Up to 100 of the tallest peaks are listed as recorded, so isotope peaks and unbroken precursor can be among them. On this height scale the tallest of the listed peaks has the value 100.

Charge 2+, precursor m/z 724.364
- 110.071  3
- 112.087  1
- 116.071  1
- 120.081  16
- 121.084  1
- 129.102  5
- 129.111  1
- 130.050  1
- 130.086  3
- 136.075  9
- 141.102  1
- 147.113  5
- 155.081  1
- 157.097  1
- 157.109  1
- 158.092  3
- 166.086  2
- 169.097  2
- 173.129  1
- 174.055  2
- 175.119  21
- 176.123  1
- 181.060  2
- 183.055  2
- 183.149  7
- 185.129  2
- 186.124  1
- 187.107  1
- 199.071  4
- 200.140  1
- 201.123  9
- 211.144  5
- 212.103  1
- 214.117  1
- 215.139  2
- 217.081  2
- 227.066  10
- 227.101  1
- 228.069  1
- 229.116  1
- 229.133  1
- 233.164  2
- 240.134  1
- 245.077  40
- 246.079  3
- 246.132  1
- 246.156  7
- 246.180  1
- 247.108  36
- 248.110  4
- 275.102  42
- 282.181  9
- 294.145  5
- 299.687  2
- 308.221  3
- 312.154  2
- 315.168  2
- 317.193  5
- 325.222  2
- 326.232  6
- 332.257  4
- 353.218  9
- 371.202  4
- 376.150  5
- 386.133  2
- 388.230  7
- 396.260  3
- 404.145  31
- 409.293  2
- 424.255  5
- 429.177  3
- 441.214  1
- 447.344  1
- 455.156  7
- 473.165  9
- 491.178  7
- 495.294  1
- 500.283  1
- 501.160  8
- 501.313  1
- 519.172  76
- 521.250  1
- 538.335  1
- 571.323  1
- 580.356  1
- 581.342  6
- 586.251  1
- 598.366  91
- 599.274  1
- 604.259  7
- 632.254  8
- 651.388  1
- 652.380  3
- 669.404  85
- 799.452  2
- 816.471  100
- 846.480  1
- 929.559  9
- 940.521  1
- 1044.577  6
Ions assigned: [(175.119, "y1"), (246.156, "y2"), (317.193, "y3"), (388.230, "y4"), (501.313, "y5"), (598.366, "y6"), (299.687, "y6(2+)"), (669.404, "y7"), (816.471, "y8"), (929.559, "y9"), (1044.577, "y10"), (275.102, "b2"), (404.145, "b3"), (519.172, "b4"), (632.254, "b5"), (157.109, "y1-H2O"), (158.092, "y1-NH3"), (371.202, "y4-NH3"), (581.342, "y6-NH3"), (652.380, "y7-NH3"), (799.452, "y8-NH3"), (386.133, "b3-H2O"), (501.160, "b4-H2O"), (247.108, "a2"), (376.150, "a3"), (491.178, "a4"), (604.259, "a5"), (141.102, "int AP-CO"), (169.097, "int AP"), (183.149, "int PI-CO"), (185.129, "int IA"), (201.123, "int DL-CO"), (211.144, "int PI"), (214.117, "int AAA"), (217.081, "int ED-CO"), (227.066, "int ED-H2O"), (229.116, "int DL"), (245.077, "int ED"), (282.181, "int API"), (353.218, "int APIA"), (424.255, "int PIAAA"), (112.087, "R-NH3 immonium"), (120.081, "F immonium"), (136.075, "Y immonium"), (121.084, "F immonium 13C"), (176.123, "y1 13C"), (228.069, "int ED-H2O 13C"), (246.079, "int ED 13C"), (248.110, "a2 13C")]
Likeliest peptide: [Gln->pyro-Glu]-QYEDLFAPIAAAR
Match probability: 0.99
Modifications: cyclisation to pyroglutamate on the N-terminus | Matched intensity: 87% | Bonds covered: 11 of 12 | Order not shown by the fragments: Q1-Y2

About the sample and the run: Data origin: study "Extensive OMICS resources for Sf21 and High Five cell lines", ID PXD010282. Species in the dataset: Spodoptera frugiperda and Trichoplusia ni. Experimental condition: strain: Sf21; material: cells; extract: tryptic peptides, high pH reversed-phase prefractionated; method: MaxQuant Andromeda peak list, HCD FTMS. The enzyme used for digestion was trypsin. Processing: isotope clusters collapsed and converted to charge 1; other peaks left as measured.